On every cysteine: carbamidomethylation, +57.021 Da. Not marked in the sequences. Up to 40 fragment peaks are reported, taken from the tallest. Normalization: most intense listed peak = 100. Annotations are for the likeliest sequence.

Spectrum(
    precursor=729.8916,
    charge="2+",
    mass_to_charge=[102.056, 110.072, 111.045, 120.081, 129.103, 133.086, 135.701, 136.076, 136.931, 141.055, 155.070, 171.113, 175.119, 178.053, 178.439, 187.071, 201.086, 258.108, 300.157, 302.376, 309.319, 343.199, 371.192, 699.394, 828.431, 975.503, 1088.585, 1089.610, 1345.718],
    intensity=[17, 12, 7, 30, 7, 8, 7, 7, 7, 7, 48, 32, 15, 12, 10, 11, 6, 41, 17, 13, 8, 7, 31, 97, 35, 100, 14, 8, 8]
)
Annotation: 975.50: y7+; 699.39: y5+; 258.11: int GEA; 828.43: y6+; 171.11: b2+; 371.19: b4+; 120.08: imm. F; 102.06: imm. E; 300.16: b3+; 175.12: y1+; 1088.59: y8+; 187.07: int GE; 343.20: a4+; 201.09: int EA
Sequences that fit:
- IGEALFEPLWQR (prob. 99%)
Modified residues: none
Chemical formula: C69H103N17O18
Calculated mass: 1457.7667 Da
Precursor error: +1.3 ppm
Intensity explained: 73%
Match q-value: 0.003
Observed mass: 1457.769 Da

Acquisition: The enzyme used for digestion was trypsin. The measurements were made on Orbitrap Fusion. Charge deconvolution was applied to those fragments whose charge was readable.